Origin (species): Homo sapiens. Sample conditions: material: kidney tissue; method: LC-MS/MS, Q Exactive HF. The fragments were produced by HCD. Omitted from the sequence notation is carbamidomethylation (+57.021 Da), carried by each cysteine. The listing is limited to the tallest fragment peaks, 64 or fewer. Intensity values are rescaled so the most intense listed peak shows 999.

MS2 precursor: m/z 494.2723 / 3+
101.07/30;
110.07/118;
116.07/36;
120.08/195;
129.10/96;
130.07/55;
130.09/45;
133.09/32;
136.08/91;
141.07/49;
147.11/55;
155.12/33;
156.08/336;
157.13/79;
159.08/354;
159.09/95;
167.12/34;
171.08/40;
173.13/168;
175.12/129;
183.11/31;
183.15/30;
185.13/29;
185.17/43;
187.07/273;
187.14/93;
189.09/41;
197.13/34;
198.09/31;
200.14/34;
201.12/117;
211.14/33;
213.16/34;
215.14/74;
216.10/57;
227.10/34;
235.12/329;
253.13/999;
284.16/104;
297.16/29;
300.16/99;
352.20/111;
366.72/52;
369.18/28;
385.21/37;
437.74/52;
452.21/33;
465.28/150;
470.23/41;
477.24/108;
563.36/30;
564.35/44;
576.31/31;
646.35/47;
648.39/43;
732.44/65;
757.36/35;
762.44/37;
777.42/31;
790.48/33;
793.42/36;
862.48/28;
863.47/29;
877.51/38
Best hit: DALSTLTNTVIVPH
Match confidence: 99%
Other candidates: none in contention
Formula: C65H109N17O22; Monoisotopic mass: 1479.7933 Da; Precursor error: +1.2 ppm; Explained intensity: 66%; Bonds covered: 7 of 13; Taxon: Homo sapiens
Fragment assignments: y1 = 156.08, y2 = 253.13, y3 = 352.20, y4 = 465.28, y5 = 564.35, b2 = 187.07, b3 = 300.16, y2-18 = 235.12, y8-18 = 862.48, y8-17 = 863.47, b4-18 = 369.18, b5-18 = 470.23, a2 = 159.08, int. AL-28 = 157.13, int. ST-18 = 171.08, int. LS-28 = 173.13, int. LS-18 = 183.11, int. AL = 185.13, int. VI-28 = 185.17, int. TL-28 = 187.14, int. ST = 189.09, int. VP = 197.13, int. TN-18 = 198.09, int. LS = 201.12, int. VI = 213.16, int. TL = 215.14, int. TN = 216.10, immonium H = 110.07